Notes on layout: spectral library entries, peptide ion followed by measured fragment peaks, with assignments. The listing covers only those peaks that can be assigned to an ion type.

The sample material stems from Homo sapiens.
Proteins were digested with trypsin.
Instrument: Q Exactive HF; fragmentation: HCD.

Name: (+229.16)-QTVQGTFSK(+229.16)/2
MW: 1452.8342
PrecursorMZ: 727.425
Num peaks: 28
120.081 35 immonium F
230.170 999 intact tag
330.234 225 a1
358.228 359 b1
376.276 198 y1
431.281 77 a2
441.266 48 b2-H2O
459.276 287 b2
463.308 115 y2
530.351 69 a3
540.334 42 b3-H2O
558.345 121 b3
610.375 70 y3
658.408 27 a4
686.404 105 b4
711.423 41 y4
743.425 41 b5
768.445 121 y5
816.477 31 a6
844.471 41 b6
879.476 67 y6-NH3
896.503 60 y6
963.544 22 a7
964.548 22 a7 13C
991.540 19 b7
995.573 47 y7
1078.577 23 b8
1096.622 24 y8
How sure: 99%

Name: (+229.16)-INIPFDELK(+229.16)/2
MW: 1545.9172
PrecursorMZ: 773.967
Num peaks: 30
120.081 83 immonium F
200.139 32 internal NI-CO
217.133 44 internal PF-CO
228.134 18 internal NI
230.170 999 intact tag
245.129 26 internal PF
263.103 13 internal FD
315.259 216 a1
343.254 293 b1
360.155 88 internal PFD
376.276 307 y1
429.302 121 a2
457.297 879 b2
489.198 92 internal PFDE
489.360 159 y2
542.387 316 a3
570.382 201 b3
600.392 41 y3-H2O
602.281 23 internal PFDEL
618.403 208 y3
716.405 12 y4-NH3
733.430 73 y4
880.497 48 y5
929.530 87 b6
959.540 22 y6-H2O
977.551 400 y6
1058.574 35 b7
1090.636 34 y7
1187.655 14 y8-NH3
1204.677 24 y8
How sure: 99%

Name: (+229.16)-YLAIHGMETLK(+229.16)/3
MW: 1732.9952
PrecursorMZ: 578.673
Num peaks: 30
110.072 999 immonium H
136.076 33 immonium Y
157.133 11 internal LA-CO
161.074 27 internal GM-CO
167.093 26 internal HG-CO
185.127 108 internal LA
189.069 20 internal GM
195.088 92 internal HG
230.170 361 intact tag
261.090 10 internal ME
318.112 11 internal GME
326.128 13 internal HGM
365.239 34 a1
376.276 246 y1
393.233 148 b1
414.253 106 b5(2+)
442.763 107 b6(2+)
478.323 35 a2
489.360 117 y2
506.318 305 b2
522.789 11 y7(2+)
549.360 53 a3
590.408 114 y3
662.444 67 a4
690.439 424 b4
701.440 22 y4-H2O
719.450 75 y4
850.490 40 y5
889.501 14 y6-H2O
907.512 105 y6
How sure: 99%

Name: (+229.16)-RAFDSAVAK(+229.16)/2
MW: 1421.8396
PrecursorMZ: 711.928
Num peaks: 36
112.087 17 immonium R-NH3
230.170 737 intact tag
376.276 347 y1
386.272 226 b1
429.314 42 a2
439.240 24 b6(2+)
440.282 88 b2-NH3
447.313 333 y2
457.309 41 b2
546.382 117 y3
576.382 52 a3
587.351 57 b3-NH3
604.377 85 b3
617.419 76 y4
686.439 21 y5-H2O
701.393 19 b4-H2O
702.377 391 b4-NH3
702.922 85 prec-H2O(2+)
703.414 616 prec-NH3(2+)
704.450 551 y5
719.404 999 b4
788.425 22 b5-H2O
789.409 102 b5-NH3
806.437 34 b5
819.477 72 y6
849.478 54 a6
860.447 172 b6-NH3
877.473 66 b6
948.547 110 a7
959.515 153 b7-NH3
966.546 72 y7
976.541 74 b7
1019.583 77 a8
1030.551 70 b8-NH3
1037.583 110 y8
1047.578 79 b8
How sure: 99%

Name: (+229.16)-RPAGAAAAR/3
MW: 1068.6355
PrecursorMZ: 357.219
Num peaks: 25
112.087 176 immonium R-NH3
158.092 323 y1-NH3
175.119 671 y1
229.129 168 y2-NH3
230.170 999 intact tag
233.652 103 b2-NH3(2+)
242.165 44 b2(2+)
246.156 33 y2
297.156 31 internal PAGA
300.166 33 y3-NH3
317.193 86 y3
341.713 67 b5(2+)
377.232 112 b6(2+)
388.229 100 y4
412.750 86 b7(2+)
459.267 31 y5
466.297 239 b2-NH3
483.324 102 b2
516.288 107 y6
537.334 33 b3-NH3
587.326 54 y7
594.357 91 b4-NH3
665.393 33 b5-NH3
684.378 102 y8
753.456 32 b6
How sure: 99%

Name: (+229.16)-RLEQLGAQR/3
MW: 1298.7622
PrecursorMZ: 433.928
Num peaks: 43
112.087 171 immonium R-NH3
157.108 43 y1-H2O
158.093 205 y1-NH3
171.113 55 internal LG
175.119 731 y1
193.639 234 b1(2+)
200.103 82 internal AQ
214.155 30 internal QL-CO
215.139 30 internal LE-CO
225.123 41 internal LE-H2O
230.170 190 intact tag
240.098 50 internal EQ-H2O
242.150 29 internal QL
243.134 54 internal LE
257.124 47 internal GAQ
258.108 32 internal EQ
286.151 196 y2-NH3
303.178 120 y2
314.702 321 b3(2+)
357.187 44 y3-NH3
370.208 33 internal QLGA
370.220 57 b4-NH3(2+)
374.215 114 y3
378.732 343 b4(2+)
386.272 56 b1
414.210 141 y4-NH3
431.236 999 y4
463.785 482 b6(2+)
482.329 506 b2-NH3
499.303 124 b7(2+)
527.294 77 y5-NH3
544.320 364 y5
563.333 42 b8(2+)
611.371 475 b3-NH3
628.398 248 b3
655.352 167 y6-NH3
672.379 117 y6
739.430 210 b4-NH3
756.458 101 b4
801.420 79 y7
909.536 35 b6-NH3
914.505 102 y8
926.561 116 b6
How sure: 99%